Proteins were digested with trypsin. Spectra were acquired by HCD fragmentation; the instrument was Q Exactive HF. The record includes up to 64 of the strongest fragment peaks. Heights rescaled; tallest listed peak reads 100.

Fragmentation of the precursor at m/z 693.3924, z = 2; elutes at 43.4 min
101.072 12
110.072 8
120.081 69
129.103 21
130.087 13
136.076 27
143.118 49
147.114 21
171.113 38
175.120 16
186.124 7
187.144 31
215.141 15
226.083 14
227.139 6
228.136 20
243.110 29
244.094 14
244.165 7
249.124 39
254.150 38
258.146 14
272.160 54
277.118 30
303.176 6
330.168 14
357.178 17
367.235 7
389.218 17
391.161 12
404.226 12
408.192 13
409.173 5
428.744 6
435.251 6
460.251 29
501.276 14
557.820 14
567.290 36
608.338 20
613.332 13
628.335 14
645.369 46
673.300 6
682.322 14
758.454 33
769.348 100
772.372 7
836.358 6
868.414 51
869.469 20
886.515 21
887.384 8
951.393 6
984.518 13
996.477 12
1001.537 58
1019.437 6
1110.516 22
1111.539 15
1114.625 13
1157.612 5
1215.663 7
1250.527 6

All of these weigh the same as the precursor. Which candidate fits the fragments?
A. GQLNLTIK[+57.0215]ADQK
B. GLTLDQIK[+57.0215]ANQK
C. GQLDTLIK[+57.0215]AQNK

B.

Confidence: highly likely, 90%
What each peak is: y_1 (147.114); y_3 (389.218); y_4 (460.251); y_5 (645.369); y_6 (758.454); y_7 (886.515); y_8 (1001.537); y_8(2+) (501.276); y_9 (1114.625); y_9(2+) (557.820); y_10 (1215.663); y_10(2+) (608.338); b_2 (171.113); b_3 (272.160); b_6 (628.335); y_1-H2O (129.103); y_1-NH3 (130.087); y_2-NH3 (258.146); y_7-NH3(2+) (435.251); y_8-NH3 (984.518); b_3-H2O (254.150); b_4-H2O (367.235); a_2 (143.118); a_3 (244.165); internal LT-CO (187.144); internal LT (215.141); internal NQ (243.110); internal DQ (244.094); internal TLD (330.168); internal LDQ (357.178); Imm-Q (101.072)